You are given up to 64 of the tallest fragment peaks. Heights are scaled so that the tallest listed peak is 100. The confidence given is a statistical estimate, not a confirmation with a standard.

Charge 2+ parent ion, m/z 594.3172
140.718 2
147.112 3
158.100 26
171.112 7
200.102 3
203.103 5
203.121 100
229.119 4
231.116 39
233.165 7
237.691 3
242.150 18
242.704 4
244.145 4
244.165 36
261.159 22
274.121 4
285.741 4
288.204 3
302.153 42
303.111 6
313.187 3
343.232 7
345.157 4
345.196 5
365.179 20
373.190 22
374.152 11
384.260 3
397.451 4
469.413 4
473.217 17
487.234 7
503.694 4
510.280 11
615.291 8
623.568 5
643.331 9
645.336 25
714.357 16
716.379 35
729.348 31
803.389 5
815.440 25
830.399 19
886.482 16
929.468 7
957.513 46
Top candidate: MVAAVACAQVPK
Confidence in the match: 99%
Modifications: none; Molecular formula: C51H90N14O14S2; Mass error: -0.3 ppm; Intensity explained: 63%; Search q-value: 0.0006; Protein match: Methylcrotonoyl-CoA carboxylase beta chain, mitochondrial (MCCC2, Q9HCC0); Organism: Homo sapiens; Precursor neutral mass: 1186.620 Da; Order not fixed by the main ion series: M1-V2, C7-Q9
Ion assignments: 203.121 a2; 957.513 y10; 302.153 b3; 231.116 b2; 244.165 y2; 716.379 y7; 645.336 y6; 815.440 y8; 373.190 b4; 242.150 int(VAA); 886.482 y9; 171.112 int(VA); 343.232 y3; 303.111 int(CAQ); 345.196 a4; 345.157 int(AVAC); 274.121 int(VAC); 147.112 y1; 313.187 int(AAVA); 200.102 int(AQ)

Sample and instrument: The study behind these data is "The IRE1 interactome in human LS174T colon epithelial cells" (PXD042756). This sample is of Homo sapiens origin. Conditions of this sample: strain: LS174T; material: colon epithelial cell line. Protease for the digest: trypsin. Measurements were performed with Q Exactive as the instrument. Note that fragments of known charge are reported as if singly charged.